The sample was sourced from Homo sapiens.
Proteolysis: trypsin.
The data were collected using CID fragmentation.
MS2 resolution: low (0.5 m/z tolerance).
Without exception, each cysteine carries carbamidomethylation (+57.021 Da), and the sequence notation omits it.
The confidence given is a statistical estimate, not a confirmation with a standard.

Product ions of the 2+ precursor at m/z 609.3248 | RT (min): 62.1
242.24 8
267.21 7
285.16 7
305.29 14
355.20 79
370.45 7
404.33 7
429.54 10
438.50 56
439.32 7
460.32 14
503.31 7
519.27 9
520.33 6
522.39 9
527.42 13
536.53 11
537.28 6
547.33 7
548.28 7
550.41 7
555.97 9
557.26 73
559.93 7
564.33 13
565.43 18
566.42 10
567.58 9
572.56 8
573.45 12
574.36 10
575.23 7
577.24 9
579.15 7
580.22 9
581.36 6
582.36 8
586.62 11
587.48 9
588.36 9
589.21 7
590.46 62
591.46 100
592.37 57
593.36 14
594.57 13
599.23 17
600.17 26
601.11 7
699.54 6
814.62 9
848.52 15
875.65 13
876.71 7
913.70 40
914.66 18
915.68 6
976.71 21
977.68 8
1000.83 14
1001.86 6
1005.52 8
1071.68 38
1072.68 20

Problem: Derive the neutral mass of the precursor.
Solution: (m/z − 1.00728) × 2 = 1216.635 Da.

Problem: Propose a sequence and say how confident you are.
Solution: IQKLESDVSAQ
Assignment confidence: 98%

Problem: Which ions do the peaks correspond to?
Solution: 242.24 -> b2, 305.29 -> y3, 370.45 -> b3, 404.33 -> y4, 519.27 -> y5, 536.53 -> b10^2, 699.54 -> b6, 814.62 -> b7, 848.52 -> y8, 913.70 -> b8, 914.66 -> b8 isotope, 976.71 -> y9, 977.68 -> y9 isotope, 1071.68 -> b10, 1072.68 -> b10 isotope

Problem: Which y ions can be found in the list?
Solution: y3, y4, y5, y8 and y9.

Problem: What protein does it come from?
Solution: Fibrinogen beta chain (FGB, P02675), residues 209 to 219.

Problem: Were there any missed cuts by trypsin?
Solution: Cleavage was missed after K3, for a total of 1.

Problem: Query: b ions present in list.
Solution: b2, b3, b6, b7, b8 and b10.